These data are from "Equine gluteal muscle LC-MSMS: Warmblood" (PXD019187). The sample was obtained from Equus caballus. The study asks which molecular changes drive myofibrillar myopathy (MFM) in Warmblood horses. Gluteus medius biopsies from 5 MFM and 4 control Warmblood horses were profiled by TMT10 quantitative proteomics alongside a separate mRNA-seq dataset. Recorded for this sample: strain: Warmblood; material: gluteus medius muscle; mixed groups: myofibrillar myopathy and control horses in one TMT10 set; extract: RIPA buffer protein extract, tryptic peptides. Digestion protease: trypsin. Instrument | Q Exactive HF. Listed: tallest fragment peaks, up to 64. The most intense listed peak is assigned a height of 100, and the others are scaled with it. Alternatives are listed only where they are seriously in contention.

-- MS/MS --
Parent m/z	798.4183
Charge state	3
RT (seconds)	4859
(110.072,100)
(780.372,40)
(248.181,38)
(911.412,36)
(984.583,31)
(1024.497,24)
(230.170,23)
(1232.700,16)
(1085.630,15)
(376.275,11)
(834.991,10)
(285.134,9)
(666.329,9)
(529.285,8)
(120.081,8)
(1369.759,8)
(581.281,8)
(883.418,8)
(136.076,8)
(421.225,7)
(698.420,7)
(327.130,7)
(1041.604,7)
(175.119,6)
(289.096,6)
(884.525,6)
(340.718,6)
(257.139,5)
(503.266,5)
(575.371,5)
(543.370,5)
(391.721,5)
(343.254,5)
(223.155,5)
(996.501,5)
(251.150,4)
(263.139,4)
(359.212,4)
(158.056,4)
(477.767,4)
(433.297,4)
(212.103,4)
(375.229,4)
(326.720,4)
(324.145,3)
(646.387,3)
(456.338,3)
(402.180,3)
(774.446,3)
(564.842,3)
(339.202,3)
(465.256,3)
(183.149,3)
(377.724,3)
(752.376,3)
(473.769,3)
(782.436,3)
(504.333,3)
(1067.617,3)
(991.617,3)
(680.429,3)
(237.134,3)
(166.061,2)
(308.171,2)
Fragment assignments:
175.119	y1
646.387	y6
774.446	y7
984.583	y9
1085.630	y10
1232.700	y11
1369.759	y12
359.212	b1
503.266	b3
666.329	b4
780.372	b5
911.412	b6
1024.497	b7
581.281	b8++
1067.617	y10-H2O
752.376	a5
883.418	a6
996.501	a7
223.155	IH-CO internal
251.150	IH internal
257.139	HF-CO internal
285.134	HF internal
339.202	PLQ internal
110.072	H immonium
120.081	F immonium
136.076	Y immonium
230.170	whole tag
Proposed sequence: [TMT6plex]-ESGYNMIHFTPLQTLGLSR, probability 0.99
Matched intensity: 66%
Bond coverage: 12 of 18
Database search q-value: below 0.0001
Precursor neutral mass: 2392.233 Da